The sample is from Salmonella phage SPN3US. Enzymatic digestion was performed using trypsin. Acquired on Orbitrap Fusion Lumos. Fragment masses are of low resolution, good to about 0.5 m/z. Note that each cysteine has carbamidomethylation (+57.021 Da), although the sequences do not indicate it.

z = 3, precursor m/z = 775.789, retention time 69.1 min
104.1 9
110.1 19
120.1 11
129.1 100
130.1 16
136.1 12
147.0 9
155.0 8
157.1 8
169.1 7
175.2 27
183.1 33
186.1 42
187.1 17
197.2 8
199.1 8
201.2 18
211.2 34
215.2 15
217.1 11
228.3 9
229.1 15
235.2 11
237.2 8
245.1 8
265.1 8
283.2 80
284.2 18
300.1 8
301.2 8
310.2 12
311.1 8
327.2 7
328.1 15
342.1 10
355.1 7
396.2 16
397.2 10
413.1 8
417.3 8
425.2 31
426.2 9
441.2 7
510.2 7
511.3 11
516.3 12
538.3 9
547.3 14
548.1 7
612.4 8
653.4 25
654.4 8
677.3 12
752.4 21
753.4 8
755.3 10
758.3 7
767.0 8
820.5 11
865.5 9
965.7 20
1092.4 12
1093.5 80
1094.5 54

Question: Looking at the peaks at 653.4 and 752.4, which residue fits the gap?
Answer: The separation is 99.0, consistent with valine (V) at residue mass 99.1.

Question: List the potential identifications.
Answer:
#1 LPGKPLVDINGKPMIVHVLER [99%]

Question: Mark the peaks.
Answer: 104.1: imm. M | 110.1: imm. H | 157.1: y1-H2O | 175.2: y1 | 183.1: a2 | 211.2: b2 | 327.2: y5^2+ | 396.2: b4 | 417.3: y3 | 516.3: y4 | 547.3: y9^2+ | 653.4: y5 | 654.4: y5 13C | 752.4: y6 | 820.5: b8 | 865.5: y7 | 965.7: y17^2+ | 1093.5: y9 | 1094.5: y9 13C

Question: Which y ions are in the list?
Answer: y1, y3, y4, y5, y6, y7, y9 and y17.

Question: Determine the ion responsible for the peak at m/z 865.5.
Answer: m/z 865.5, ion y7, the last 7 residues (IVHVLER), charge 1+.